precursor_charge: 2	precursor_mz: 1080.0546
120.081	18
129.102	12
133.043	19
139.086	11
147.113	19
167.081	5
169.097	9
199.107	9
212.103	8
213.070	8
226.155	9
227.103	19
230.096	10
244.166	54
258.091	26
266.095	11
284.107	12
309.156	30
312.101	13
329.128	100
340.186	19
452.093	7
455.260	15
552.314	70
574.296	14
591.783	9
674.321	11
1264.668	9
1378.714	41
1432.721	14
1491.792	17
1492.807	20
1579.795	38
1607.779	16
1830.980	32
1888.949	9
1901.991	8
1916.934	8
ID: no peptide assigned
Measured neutral mass: 2158.095 Da

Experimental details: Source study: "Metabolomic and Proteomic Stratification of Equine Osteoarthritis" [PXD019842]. The sample is from Equus caballus. Recorded for this sample: material: synovial fluid; extract: native (no depletion). Proteins were proteolysed with trypsin. Measured on Q Exactive.